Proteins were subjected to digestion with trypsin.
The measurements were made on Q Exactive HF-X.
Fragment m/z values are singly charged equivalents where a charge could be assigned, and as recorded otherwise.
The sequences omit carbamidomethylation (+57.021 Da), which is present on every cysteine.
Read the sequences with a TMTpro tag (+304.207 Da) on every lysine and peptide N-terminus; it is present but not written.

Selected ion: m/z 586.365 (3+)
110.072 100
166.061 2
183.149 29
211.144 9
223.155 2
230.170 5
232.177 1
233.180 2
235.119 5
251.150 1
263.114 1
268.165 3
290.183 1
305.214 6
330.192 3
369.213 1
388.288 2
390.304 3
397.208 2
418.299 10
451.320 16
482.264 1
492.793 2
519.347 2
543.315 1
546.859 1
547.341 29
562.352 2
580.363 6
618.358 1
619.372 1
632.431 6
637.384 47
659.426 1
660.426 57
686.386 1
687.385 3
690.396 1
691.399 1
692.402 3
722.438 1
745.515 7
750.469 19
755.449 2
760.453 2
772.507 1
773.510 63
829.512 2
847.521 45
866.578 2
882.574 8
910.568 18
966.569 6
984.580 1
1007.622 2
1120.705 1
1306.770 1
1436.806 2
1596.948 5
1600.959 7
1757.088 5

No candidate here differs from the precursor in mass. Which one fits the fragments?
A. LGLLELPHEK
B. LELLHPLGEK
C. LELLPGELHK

Candidate B.

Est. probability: 99%
Peak annotations: Imm-H = 110.072; b4 = 773.510; b3 = 660.426; y3 = 637.384; y5 = 847.521; b2 = 547.341; internal-PL-28 = 183.149; y4 = 750.469; b5 = 910.568; y1 = 451.320; b1 = 418.299; internal-PL = 211.144; a5 = 882.574; a4 = 745.515; y6-18 = 966.569; y2 = 580.363; a3 = 632.431; intact tag = 305.214; internal-HP = 235.119; prec = 1757.088; internal-PLG = 268.165; a1 = 390.304; b6 = 1007.622; internal-PLGE = 397.208; a2 = 519.347; y5-18 = 829.512; y2-18 = 562.352; y6^2 = 492.793; internal-LH-28 = 223.155; y6 = 984.580; y3-18 = 619.372; b7 = 1120.705; internal-LH = 251.150; b9 = 1306.770